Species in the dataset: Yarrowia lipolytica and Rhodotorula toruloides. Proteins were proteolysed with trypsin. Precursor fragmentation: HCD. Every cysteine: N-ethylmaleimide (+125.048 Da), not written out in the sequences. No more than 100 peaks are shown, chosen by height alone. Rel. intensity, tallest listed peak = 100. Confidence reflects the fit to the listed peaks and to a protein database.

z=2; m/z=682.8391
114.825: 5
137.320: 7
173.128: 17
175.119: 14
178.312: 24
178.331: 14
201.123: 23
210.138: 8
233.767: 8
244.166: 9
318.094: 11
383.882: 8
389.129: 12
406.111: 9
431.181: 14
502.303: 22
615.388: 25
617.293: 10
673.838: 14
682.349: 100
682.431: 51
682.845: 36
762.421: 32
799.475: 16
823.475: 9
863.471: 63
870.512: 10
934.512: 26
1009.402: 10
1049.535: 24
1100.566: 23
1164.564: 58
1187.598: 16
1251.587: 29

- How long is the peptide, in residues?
  Peptide length = 12 residues.

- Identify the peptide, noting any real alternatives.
  LSDDATM(ox)LDLVR, probability 99%

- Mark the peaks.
  175.119 [y1+] | 502.303 [y4+] | 615.388 [y5+] | 762.421 [y6+] | 863.471 [y7+] | 934.512 [y8+] | 1049.535 [y9+] | 1164.564 [y10+] | 1251.587 [y11+] | 201.123 [b2+] | 431.181 [b4+] | 799.475 [y7-CH4SO+] | 870.512 [y8-CH4SO+] | 1100.566 [y10-CH4SO+] | 1187.598 [y11-CH4SO+] | 617.293 [y11-H2O++] | 173.128 [a2+] | 673.838 [parent-H2O++] | 682.845 [parent++] | 318.094 [internal SDD]

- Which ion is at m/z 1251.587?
  The peak at m/z 1251.587 comes from y11+, that is, the last 11 residues (SDDATMLDLVR), charge 1+.

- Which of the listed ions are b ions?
  b2 and b4.

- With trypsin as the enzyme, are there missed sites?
  There are none.